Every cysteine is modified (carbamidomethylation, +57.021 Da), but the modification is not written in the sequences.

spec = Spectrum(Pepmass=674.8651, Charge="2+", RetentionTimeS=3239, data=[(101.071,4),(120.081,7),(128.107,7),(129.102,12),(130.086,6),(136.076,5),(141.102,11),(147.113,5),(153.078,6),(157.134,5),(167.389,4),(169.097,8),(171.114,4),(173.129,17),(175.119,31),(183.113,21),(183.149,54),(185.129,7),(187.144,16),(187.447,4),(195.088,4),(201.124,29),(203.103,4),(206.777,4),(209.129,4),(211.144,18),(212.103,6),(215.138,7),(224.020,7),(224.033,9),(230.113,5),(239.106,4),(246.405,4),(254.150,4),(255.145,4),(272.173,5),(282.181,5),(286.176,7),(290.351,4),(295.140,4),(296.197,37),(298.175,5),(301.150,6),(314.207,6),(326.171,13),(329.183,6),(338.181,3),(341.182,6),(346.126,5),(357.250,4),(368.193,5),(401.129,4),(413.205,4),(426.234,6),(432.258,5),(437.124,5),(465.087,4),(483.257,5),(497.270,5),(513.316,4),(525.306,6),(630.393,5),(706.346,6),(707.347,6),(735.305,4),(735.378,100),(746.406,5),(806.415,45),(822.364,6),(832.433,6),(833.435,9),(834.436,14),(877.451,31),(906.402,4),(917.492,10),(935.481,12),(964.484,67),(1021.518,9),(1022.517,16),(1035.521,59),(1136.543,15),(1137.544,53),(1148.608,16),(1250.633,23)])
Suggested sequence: VTIASAAPSNVYR
Estimated probability: 0.99
Mods: none
Precursor mass error: +0.7 ppm
Matched intensity: 54%
Precursor neutral mass: 1347.716 Da
Order taken from the database: V1-T2, P8-V11
Annotated peaks: 136.076 -> Y immonium | 141.102 -> int. AP-CO | 157.134 -> int. IA-CO | 169.097 -> int. AP | 173.129 -> a2 | 175.119 -> y1 | 183.113 -> b2-H2O | 185.129 -> int. IA | 187.144 -> int. TI-CO | 201.124 -> b2 | 212.103 -> int. ASA-H2O | 215.138 -> int. TI | 230.113 -> int. ASA | 286.176 -> int. TIA | 296.197 -> b3-H2O | 301.150 -> int. SNV | 314.207 -> b3 | 338.181 -> y2 | 368.193 -> y6++ | 525.306 -> b6-H2O | 735.378 -> y6 | 806.415 -> y7 | 877.451 -> y8 | 964.484 -> y9 | 1035.521 -> y10 | 1148.608 -> y11

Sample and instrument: Recorded for this sample: organism: Arabidopsis thaliana; strain: Col-0; material: purified chloroplasts from rosette leaves; time: about 9 weeks after sowing; medium: potting mix, short day (10 h light); extract: PreOmics iST lysis, S-trap tryptic digest. The digesting enzyme was trypsin. Setup: Q Exactive HF, HCD.